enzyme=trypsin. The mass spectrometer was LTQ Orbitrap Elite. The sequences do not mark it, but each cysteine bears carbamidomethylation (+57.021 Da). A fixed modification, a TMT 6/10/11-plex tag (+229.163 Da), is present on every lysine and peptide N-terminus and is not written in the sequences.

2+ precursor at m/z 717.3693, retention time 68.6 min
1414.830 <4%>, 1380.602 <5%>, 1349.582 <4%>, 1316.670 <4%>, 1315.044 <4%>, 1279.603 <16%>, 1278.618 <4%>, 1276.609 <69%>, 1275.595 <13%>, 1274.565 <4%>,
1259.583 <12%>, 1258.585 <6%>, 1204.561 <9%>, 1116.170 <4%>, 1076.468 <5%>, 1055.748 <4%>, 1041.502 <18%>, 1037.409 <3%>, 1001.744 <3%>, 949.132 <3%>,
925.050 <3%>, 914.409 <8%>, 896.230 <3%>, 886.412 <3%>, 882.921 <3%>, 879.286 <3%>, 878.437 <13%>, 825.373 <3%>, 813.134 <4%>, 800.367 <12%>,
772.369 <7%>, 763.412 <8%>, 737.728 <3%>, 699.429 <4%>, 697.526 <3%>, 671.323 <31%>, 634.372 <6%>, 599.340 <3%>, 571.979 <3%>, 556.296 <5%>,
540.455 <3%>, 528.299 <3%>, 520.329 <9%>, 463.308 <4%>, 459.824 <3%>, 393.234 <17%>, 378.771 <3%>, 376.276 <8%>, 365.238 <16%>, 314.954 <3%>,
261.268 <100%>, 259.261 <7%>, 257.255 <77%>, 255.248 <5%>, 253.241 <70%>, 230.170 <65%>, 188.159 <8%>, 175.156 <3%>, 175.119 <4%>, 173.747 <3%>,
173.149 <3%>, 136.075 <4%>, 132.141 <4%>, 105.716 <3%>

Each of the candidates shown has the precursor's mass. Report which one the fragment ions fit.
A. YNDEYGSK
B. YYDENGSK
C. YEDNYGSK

B = YYDENGSK. Matching the b and y ions to the spectrum gives 6 for A, 12 for B and 6 for C.

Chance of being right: 99%
Matched peaks: {"imm(Y)": 136.08, "cleaved tag": 230.17, "a1+": 365.24, "y1+": 376.28, "b1+": 393.23, "y2+": 463.31, "y3+": 520.33, "a2+": 528.30, "b2+": 556.30, "y4+": 634.37, "b3+": 671.32, "y5+": 763.41, "a4+": 772.37, "b4+": 800.37, "y6+": 878.44, "a5+": 886.41, "b5+": 914.41, "y7+": 1041.50}